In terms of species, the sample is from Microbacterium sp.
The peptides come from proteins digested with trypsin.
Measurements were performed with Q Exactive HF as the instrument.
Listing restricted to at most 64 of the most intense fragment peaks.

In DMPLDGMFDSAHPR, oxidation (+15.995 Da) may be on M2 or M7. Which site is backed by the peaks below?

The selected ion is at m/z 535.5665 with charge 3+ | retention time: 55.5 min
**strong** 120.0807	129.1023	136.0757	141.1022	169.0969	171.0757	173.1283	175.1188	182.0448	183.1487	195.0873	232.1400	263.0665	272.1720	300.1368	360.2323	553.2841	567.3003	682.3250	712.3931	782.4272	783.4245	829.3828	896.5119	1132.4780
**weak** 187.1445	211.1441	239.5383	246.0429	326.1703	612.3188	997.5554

b(2) at 263.0665 and y(10) at 1132.4780: consistent with M2, not with M7. Assigned site M2: DM(ox)PLDGMFDSAHPR.

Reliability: confident
Peak identities: 120.0807: immonium F | 175.1188: y(1) | 263.0665: b(2) | 272.1720: y(2) | 326.1703: int. PLD | 567.3003: y(5) | 682.3250: y(6) | 829.3828: y(7) | 1132.4780: y(10)